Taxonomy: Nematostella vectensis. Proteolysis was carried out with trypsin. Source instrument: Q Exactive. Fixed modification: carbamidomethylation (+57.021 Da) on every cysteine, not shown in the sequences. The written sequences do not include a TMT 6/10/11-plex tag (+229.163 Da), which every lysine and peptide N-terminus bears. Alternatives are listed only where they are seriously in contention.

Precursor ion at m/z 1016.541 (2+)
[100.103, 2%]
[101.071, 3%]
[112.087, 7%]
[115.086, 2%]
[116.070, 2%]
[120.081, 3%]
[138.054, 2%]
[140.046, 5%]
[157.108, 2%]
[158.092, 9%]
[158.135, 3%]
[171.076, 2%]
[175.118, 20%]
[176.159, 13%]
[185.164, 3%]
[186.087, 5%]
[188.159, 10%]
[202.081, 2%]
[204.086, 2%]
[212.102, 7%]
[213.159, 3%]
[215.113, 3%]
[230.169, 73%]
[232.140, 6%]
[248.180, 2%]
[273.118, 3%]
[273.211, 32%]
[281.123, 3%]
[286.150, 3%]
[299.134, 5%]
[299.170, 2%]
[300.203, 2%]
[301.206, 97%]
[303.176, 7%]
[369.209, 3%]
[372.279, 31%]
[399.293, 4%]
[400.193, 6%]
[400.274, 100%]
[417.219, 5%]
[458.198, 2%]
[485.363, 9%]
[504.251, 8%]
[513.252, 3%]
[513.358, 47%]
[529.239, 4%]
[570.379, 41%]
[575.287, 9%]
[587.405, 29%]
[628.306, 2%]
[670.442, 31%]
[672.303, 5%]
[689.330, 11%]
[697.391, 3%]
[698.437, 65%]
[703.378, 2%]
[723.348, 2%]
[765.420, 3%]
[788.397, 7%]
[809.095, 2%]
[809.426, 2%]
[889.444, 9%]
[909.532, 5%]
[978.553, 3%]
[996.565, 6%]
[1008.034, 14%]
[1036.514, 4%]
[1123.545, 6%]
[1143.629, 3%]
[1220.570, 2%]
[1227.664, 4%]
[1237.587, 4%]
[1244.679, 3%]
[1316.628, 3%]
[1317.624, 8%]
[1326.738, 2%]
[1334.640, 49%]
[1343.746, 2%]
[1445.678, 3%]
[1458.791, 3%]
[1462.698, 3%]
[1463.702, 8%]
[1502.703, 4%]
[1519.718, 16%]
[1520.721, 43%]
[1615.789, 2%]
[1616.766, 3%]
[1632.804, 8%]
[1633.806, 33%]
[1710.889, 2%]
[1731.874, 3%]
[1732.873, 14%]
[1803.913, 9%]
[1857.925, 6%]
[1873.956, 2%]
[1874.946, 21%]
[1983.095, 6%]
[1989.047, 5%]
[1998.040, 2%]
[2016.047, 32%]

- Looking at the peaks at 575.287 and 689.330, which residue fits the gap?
  For a gap of 114.043, the match is asparagine (N), with residue mass 114.043.

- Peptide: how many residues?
  It contains 18 residues.

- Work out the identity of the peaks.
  {"175.118": "y(1) +R", "232.140": "y(2) +G", "303.176": "y(3) +A", "417.219": "y(4) +N", "504.251": "y(5) +S", "575.287": "y(6) +A", "689.330": "y(7) +N", "788.397": "y(8) +V", "889.444": "y(9) +T", "1036.514": "y(10) +F", "1123.545": "y(11) +S", "1237.587": "y(12) +N", "1334.640": "y(13) +P", "1462.698": "y(14) +Q", "1519.718": "y(15) +G", "1632.804": "y(16) +L", "1731.874": "y(17) +V", "301.206": "b(1) +A", "400.274": "b(2) +V", "513.358": "b(3) +L", "570.379": "b(4) +G", "698.437": "b(5) +Q", "909.532": "b(7) +PN", "996.565": "b(8) +S", "1143.629": "b(9) +F", "1244.679": "b(10) +T", "1343.746": "b(11) +V", "157.108": "y(1)-H2O", "158.092": "y(1)-NH3", "215.113": "y(2)-NH3", "286.150": "y(3)-NH3", "400.193": "y(4)-NH3", "672.303": "y(7)-NH3", "1220.570": "y(12)-NH3", "1316.628": "y(13)-H2O", "1317.624": "y(13)-NH3", "1445.678": "y(14)-NH3", "1502.703": "y(15)-NH3", "1615.789": "y(16)-NH3", "978.553": "b(8)-H2O", "273.211": "a(1)", "372.279": "a(2)", "485.363": "a(3)", "670.442": "a(5)", "1008.034": "precursor-NH3 2+", "185.164": "VL-CO internal", "186.087": "GQ internal", "202.081": "NS internal", "212.102": "PN internal", "213.159": "VL internal", "273.118": "NAS internal", "281.123": "PNS-H2O internal", "299.134": "PNS internal", "299.170": "LGQ internal", "101.071": "imm. Q", "112.087": "imm. R-NH3", "120.081": "imm. F", "230.169": "whole tag"}

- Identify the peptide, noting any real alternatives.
  AVLGQPNSFTVNASNAGR
Match probability: 99%